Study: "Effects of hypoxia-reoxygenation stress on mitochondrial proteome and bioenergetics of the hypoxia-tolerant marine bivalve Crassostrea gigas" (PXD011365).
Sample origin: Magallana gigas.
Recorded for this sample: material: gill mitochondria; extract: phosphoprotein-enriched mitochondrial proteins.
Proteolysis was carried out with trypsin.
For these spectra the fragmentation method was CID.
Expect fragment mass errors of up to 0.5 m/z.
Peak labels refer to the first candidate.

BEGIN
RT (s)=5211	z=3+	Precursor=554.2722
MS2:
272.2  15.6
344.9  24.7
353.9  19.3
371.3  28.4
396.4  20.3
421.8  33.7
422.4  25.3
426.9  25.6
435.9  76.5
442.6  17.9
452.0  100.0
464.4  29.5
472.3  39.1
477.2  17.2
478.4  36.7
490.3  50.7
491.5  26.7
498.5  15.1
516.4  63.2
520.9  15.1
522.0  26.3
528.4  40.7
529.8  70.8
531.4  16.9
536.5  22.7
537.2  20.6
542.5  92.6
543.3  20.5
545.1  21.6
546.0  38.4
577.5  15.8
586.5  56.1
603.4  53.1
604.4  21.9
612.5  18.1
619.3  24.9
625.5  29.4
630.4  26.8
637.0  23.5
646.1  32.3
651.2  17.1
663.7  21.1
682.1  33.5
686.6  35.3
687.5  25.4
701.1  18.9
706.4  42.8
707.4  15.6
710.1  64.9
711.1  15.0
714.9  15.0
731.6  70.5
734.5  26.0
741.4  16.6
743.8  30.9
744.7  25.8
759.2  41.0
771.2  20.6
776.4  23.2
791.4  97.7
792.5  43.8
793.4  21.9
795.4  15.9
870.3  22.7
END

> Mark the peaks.
490.3 (y4) | 603.4 (y5 +I) | 734.5 (y6 +M) | 791.4 (y7 +G) | 396.4 (y7^2+) | 743.8 (y13^2+) | 771.2 (b7) | 870.3 (b8 +V) | 435.9 (b8^2+) | 464.4 (b9^2+ +G) | 529.8 (b10^2+ +M) | 586.5 (b11^2+ +I) | 637.0 (b12^2+ +T) | 604.4 (y5 M+1) | 792.5 (y7 M+1)

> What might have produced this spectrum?
SSIDHC(cam)AVGMITELK
How sure: almost certain, 99%